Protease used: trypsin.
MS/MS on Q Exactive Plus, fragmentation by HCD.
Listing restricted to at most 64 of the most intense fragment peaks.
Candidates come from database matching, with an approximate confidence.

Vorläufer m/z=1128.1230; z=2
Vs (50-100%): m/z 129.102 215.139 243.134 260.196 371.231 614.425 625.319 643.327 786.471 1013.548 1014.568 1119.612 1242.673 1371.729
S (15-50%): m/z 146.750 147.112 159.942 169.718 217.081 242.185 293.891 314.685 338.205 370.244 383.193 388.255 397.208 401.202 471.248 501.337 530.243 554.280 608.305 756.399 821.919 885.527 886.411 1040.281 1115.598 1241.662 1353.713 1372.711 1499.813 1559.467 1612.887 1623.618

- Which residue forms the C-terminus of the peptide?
  K (lysine).

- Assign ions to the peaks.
  y1-H2O	129.102
y1	147.112
a2	215.139
internal-DT	217.081
y2-H2O	242.185
b2	243.134
y2	260.196
b3-H2O	338.205
y3-H2O	370.244
y3-NH3	371.231
y3	388.255
internal-LDTA	401.202
b4	471.248
y4	501.337
b5-H2O	554.280
y5	614.425
b6-H2O	625.319
b6	643.327
b7	756.399
y7	786.471
y8	885.527
b9	1013.548
y9	1014.568
parent-NH3(2+)	1119.612
b11	1241.662
y11	1242.673
y12-H2O	1353.713
y12	1371.729
y13	1499.813
y14	1612.887

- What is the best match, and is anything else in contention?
  EILDTALKEIDEVGDLLQLK (99%)

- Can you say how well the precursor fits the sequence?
  Error +0.3 ppm vs. calculated m/z 1128.1227.